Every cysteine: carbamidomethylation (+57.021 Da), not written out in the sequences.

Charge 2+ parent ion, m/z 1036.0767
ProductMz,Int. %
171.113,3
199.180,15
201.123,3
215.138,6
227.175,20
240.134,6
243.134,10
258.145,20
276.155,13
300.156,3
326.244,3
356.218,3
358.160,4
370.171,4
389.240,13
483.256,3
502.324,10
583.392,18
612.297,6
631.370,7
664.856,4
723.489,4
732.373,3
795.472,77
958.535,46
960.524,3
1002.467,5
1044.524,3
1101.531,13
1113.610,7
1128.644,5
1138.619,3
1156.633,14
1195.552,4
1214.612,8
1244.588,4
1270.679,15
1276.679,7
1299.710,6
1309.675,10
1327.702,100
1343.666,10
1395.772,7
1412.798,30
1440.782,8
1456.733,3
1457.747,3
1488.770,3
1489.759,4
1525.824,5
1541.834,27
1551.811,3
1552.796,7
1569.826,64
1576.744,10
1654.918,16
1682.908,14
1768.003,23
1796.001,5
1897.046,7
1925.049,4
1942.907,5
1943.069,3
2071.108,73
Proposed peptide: ILVTRPDYPTNGIELLEK (prob. 99%)
Explained intensity: 77% | Observed mass: 2070.139 Da | Residues whose order the peaks leave open: T4-R5, P6-D7, P9-T10
Annotation:
171.11,internal GI
199.18,a2
201.12,internal VT
215.14,internal IE-CO
227.18,b2
243.13,internal IE
258.15,y2-H2O
276.16,y2
300.16,internal GIE
326.24,b3
356.22,internal IEL
370.17,internal PTNG
389.24,y3
483.26,internal PTNGI
502.32,y4
583.39,b5
612.30,internal PTNGIE
631.37,y5
795.47,b7
958.54,b8
1113.61,y10
1128.64,a10
1138.62,b10-H2O
1156.63,b10
1270.68,b11
1276.68,y11
1299.71,a12
1327.70,b12
1412.80,a13
1440.78,b13
1488.77,y13
1541.83,a14
1551.81,b14-H2O
1552.80,b14-NH3
1569.83,b14
1654.92,a15
1682.91,b15
1768.00,a16
1796.00,b16
1897.05,a17
1925.05,b17

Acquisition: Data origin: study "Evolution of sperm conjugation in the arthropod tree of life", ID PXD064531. Conditions of this sample: organism: Cuerna striata; material: spermatostyles (pooled from several males); extract: SDS-PAGE gel slice, in-gel tryptic digest; fraction: gel slice 3. Digestion protease: trypsin. Data were collected on Orbitrap Fusion Lumos.